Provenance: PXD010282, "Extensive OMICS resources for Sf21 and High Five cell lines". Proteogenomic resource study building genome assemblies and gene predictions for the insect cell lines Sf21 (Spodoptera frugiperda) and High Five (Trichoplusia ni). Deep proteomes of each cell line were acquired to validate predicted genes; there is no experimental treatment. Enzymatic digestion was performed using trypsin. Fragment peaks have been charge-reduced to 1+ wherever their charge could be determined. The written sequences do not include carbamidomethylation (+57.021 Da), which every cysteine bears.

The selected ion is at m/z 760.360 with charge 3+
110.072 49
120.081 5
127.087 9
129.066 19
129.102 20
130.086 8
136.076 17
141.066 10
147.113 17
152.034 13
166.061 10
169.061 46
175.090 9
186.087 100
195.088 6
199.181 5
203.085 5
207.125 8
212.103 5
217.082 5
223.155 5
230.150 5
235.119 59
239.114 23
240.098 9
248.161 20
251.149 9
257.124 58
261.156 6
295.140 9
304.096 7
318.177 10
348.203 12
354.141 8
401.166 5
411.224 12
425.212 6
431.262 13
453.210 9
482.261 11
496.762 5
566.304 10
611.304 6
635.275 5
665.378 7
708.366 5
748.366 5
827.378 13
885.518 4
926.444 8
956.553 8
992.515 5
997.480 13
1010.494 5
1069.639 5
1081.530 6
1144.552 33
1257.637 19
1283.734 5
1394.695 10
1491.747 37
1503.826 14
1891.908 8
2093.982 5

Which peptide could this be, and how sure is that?
GQAMGDLDPHIFAVSEEAYTK [confident]

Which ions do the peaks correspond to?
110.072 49 H immonium
120.081 5 F immonium
127.087 9 none
129.066 19 none
129.102 20 y1-H2O
130.086 8 y1-NH3
136.076 17 Y immonium
141.066 10 none
147.113 17 y1
152.034 13 none
166.061 10 none
169.061 46 b2-NH3
175.090 9 int(AM-CO)
186.087 100 b2
195.088 6 none
199.181 5 none
203.085 5 int(AM)
207.125 8 int(PH-CO)
212.103 5 none
217.082 5 int(SE)
223.155 5 int(HI-CO)
230.150 5 y2-H2O
235.119 59 int(PH)
239.114 23 b3-H2O
240.098 9 b3-NH3
248.161 20 y2
251.149 9 int(HI)
257.124 58 b3
261.156 6 none
295.140 9 none
304.096 7 int(MGD)
318.177 10 none
348.203 12 int(PHI)
354.141 8 none
401.166 5 int(GDLD)
411.224 12 y3
425.212 6 none
431.262 13 none
453.210 9 none
482.261 11 y4
496.762 5 none
566.304 10 none
611.304 6 y5
635.275 5 none
665.378 7 int(PHIFAV)
708.366 5 none
748.366 5 none
827.378 13 y7
885.518 4 none
926.444 8 y8
956.553 8 none
992.515 5 none
997.480 13 y9
1010.494 5 none
1069.639 5 none
1081.530 6 none
1144.552 33 y10
1257.637 19 y11
1283.734 5 none
1394.695 10 y12
1491.747 37 y13
1503.826 14 none
1891.908 8 y17
2093.982 5 y19

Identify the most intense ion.
The identity of the m/z 186.087 peak is b2: the first 2 residues (GQ), charge 1+.